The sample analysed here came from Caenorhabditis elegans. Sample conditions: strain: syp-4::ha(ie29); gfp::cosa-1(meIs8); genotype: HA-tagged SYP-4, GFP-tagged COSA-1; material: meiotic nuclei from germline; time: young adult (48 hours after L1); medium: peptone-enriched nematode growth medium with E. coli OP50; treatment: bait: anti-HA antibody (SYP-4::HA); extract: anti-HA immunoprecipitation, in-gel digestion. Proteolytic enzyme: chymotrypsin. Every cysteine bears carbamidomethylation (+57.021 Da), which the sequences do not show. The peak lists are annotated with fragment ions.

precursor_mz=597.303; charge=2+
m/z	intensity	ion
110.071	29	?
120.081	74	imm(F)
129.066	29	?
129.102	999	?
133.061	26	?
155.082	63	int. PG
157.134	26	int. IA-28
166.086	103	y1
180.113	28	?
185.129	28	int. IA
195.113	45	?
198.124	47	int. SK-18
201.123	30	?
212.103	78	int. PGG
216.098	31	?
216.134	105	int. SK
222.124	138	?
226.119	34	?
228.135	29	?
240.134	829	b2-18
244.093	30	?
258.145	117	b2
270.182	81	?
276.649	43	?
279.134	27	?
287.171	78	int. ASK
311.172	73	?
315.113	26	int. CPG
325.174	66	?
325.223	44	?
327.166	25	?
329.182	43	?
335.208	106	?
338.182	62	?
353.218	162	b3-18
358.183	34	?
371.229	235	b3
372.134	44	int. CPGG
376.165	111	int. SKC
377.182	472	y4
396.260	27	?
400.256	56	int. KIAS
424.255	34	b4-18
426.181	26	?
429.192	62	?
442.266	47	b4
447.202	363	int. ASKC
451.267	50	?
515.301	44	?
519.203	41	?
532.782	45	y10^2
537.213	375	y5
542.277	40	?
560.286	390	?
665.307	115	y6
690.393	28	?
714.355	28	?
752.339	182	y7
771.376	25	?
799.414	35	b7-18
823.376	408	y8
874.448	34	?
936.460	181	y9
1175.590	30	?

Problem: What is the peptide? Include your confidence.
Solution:
1. EKIASKCPGGF, probability 99%

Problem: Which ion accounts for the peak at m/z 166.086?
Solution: m/z 166.086 = y1; the last residue (F), charge 1+.

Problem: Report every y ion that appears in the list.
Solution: y1, y4, y5, y6, y7, y8, y9 and y10.